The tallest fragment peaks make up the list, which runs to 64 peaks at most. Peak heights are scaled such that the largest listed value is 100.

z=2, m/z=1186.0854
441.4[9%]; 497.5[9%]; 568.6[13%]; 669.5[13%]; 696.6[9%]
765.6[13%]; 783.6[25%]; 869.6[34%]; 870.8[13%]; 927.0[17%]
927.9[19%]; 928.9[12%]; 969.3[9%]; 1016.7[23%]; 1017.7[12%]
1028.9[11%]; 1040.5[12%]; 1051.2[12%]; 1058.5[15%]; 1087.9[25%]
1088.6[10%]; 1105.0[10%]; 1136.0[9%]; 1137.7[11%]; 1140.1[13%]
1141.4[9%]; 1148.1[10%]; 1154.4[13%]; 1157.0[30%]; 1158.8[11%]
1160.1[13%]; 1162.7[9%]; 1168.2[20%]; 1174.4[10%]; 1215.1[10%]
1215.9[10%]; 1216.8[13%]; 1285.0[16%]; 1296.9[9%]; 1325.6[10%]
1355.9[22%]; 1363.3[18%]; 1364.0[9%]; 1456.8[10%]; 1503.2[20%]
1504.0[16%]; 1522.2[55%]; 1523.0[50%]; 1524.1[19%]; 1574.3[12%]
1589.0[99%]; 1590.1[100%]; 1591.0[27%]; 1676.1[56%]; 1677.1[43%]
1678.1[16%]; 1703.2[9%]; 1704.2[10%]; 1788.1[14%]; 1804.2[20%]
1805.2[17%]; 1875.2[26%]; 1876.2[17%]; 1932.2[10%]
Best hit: AIAAAVAQSPEFQAFAEDIFM[Oxidation]K [99%]
Mods: oxidation on M21 | Formula: C108H163N25O33S | Bond coverage: 10 of 21 | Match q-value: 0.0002 | Stretches of unproven order: A1-V6, P10-F12, A16-E17, D18-I19, F20-K22
Peak labels: 1590.1 (y13 13C) | 1589.0 (y13) | 1676.1 (y14) | 1677.1 (y14 13C) | 869.6 (y7) | 1157.0 (b12) | 1875.2 (y16) | 1087.9 (y9) | 783.6 (b9) | 1016.7 (y8) | 1355.9 (b14) | 1804.2 (y15) | 1503.2 (b15) | 1876.2 (y16 13C) | 1805.2 (y15 13C) | 1504.0 (b15 13C) | 1285.0 (b13) | 669.5 (y5) | 568.6 (b7) | 765.6 (b9-H2O) | 1017.7 (y8 13C) | 1704.2 (b17 13C) | 696.6 (b8) | 497.5 (b6) | 1703.2 (b17) | 441.4 (y3)

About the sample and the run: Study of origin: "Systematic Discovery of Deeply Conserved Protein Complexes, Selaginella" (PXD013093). Species sampled: Selaginella moellendorffii. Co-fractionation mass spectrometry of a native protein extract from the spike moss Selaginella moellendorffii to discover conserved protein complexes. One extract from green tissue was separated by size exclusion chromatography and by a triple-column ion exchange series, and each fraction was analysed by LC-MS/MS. The sample: run type: fraction series; material: green tissue; extract: native protein extract, size exclusion chromatography; fraction: SEC fraction 05. Protease for the digest: trypsin. Instrument used: Orbitrap Fusion Lumos. The fragment scans are low resolution (about ±0.5 m/z).